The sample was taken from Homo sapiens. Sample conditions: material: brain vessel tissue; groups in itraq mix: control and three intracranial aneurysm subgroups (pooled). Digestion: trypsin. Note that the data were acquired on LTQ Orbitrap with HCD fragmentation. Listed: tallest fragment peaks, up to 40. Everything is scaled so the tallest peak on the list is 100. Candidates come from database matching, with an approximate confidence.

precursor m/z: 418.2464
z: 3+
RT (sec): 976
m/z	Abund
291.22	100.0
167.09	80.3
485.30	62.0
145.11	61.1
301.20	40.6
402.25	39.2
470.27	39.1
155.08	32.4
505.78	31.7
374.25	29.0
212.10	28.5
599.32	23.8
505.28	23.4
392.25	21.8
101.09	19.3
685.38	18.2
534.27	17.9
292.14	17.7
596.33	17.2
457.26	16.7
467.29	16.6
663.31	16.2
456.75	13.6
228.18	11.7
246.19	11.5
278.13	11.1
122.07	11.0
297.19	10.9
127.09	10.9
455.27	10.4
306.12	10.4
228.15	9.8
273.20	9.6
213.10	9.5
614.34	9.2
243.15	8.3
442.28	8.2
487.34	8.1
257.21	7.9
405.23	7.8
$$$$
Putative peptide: [+144.1021]-VPGGLAEH[+57.0215]K[+144.1021] [probable]
Formula: C50[13C]6H93N15[15N]2O15 | Intensity explained: 41% | Bonds covered: 7 of 8 | Protein match: Decorin (DCN, P07585) | Observed mass: 1251.717 Da
Fragment matches: [(145.11, "intact tag"), (212.10, "PGG internal"), (243.15, "y2++"), (273.20, "y1-H2O"), (291.22, "y1"), (455.27, "b4"), (456.75, "y7++"), (467.29, "y2-H2O"), (485.30, "y2"), (505.28, "y8++"), (596.33, "y3-H2O"), (614.34, "y3"), (685.38, "y4")]